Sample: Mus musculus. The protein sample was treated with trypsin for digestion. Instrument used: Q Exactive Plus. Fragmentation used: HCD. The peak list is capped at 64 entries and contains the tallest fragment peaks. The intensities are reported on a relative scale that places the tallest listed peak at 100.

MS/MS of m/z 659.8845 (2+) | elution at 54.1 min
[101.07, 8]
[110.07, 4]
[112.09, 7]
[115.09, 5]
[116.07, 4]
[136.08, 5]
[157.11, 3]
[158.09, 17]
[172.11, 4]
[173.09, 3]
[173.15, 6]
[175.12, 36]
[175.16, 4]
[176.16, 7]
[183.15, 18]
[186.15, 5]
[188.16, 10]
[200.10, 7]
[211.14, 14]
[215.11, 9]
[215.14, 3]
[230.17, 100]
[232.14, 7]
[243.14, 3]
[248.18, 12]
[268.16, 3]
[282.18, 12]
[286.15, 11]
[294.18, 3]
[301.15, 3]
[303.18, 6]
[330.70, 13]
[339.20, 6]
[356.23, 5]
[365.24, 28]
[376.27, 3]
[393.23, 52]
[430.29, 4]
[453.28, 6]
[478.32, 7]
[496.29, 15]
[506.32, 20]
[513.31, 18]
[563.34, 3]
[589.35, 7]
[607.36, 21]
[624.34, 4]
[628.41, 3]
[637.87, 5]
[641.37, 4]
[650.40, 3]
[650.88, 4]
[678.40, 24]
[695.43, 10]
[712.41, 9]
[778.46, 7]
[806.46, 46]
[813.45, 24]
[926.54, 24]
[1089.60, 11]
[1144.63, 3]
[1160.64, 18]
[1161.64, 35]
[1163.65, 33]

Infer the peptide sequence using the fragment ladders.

Taking the precursor at m/z 659.8845 with its charge of 2+, we get a neutral mass of 1317.754 Da.

Starting from water plus a proton (19.018), the y series reads from the C-terminus:
y1 175.12: +156.10 = R
y2 232.14: +57.02 = G
y3 303.18: +71.04 = A
y5 513.31: +210.13 = a gap that may be L/I + P (this step gives no order)
y6 641.37: +128.06 = Q
y7 712.41: +71.04 = A
y8 813.45: +101.04 = T
y9 926.54: +113.09 = L/I
What remains between the final y ion and the whole peptide (MH+)? 392.22 = Y with the terminal +229.16

b ions, from the N-terminus, starting at a proton (1.007):
b1 393.23: +392.22 = Y with the terminal +229.16
b2 506.32: +113.09 = L/I
b3 607.36: +101.04 = T
b4 678.40: +71.04 = A
b5 806.46: +128.06 = Q

Reading, N- to C-terminus: [+229.1629]-YLTAQ<210.13>AGR (unresolved stretches are given as masses). L = Leu or Ile.

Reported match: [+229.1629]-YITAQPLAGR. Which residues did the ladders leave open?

The gap of 210.13 is PL, calculated 210.137.
Peptide mass: 1317.761 Da (calculated).

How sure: 99%
Identified fragments: 230.17 tag ion, 393.23 b1, 806.46 b5, 175.12 y1, 365.24 a1, 926.54 y9, 678.40 b4, 813.45 y8, 607.36 b3, 506.32 b2, 183.15 int(PL-CO), 513.31 y5, 158.09 y1-NH3, 496.29 y5-NH3, 211.14 int(PL), 282.18 int(PLA), 286.15 y3-NH3, 712.41 y7, 215.11 y2-NH3, 101.07 Imm-Q, 589.35 b3-H2O, 200.10 int(AQ), 478.32 a2, 778.46 a5, 232.14 y2, 112.09 Imm-R-NH3, 303.18 y3, 339.20 int(QPL), 136.08 Imm-Y, 172.11 int(AQ-CO), 650.88 parent-H2O 2+, 641.37 y6, 624.34 y6-NH3, 301.15 int(TAQ), 650.40 a4, 215.14 int(IT), 173.09 int(TA), 157.11 y1-H2O